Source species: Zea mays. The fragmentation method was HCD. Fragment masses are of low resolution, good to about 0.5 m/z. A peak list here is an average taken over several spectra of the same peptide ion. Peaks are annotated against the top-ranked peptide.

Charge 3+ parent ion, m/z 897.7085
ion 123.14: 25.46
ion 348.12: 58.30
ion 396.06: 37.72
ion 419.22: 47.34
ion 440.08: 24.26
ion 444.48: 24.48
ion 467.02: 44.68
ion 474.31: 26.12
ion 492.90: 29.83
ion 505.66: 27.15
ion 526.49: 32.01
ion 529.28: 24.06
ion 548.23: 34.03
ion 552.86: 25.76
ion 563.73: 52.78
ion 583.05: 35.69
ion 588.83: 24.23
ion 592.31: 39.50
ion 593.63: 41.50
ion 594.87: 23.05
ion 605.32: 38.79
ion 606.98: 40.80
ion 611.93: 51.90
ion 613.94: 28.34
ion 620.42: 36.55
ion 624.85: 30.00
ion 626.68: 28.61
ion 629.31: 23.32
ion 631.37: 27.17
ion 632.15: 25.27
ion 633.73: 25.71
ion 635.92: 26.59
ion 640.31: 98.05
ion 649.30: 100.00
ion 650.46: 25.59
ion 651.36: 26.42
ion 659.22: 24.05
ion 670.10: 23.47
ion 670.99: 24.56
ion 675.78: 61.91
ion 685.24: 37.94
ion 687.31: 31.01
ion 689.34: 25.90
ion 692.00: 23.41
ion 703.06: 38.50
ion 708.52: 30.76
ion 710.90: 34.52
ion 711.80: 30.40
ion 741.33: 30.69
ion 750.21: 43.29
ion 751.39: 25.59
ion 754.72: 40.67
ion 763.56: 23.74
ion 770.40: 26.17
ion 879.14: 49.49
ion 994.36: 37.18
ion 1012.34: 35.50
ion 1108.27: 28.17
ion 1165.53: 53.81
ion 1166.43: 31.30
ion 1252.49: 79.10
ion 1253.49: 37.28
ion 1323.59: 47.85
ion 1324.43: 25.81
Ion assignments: 348.12 (y4), 396.06 (b4), 419.22 (y5), 440.08 (y9++), 467.02 (b5), 548.23 (y6), 563.73 (b14++), 592.31 (b15++), 626.68 (y13++), 631.37 (y7-H2O), 649.30 (y7), 650.46 (y7 M+1), 685.24 (b18++), 750.21 (y8), 751.39 (y8 M+1), 754.72 (y17++), 763.56 (b20++), 879.14 (y9), 994.36 (y10), 1012.34 (b12), 1108.27 (y11), 1165.53 (y12), 1166.43 (y12 M+1), 1252.49 (y13), 1253.49 (y13 M+1), 1323.59 (y14), 1324.43 (y14 M+1)
Candidate peptides:
- SNGHAASSADGGGGGGGAASGNDETTEAGGSK (prob. 99%)
Intensity explained: 48%
Residues the ladder does not order: S1-H4, A6-G12, G16-A18, G29-K32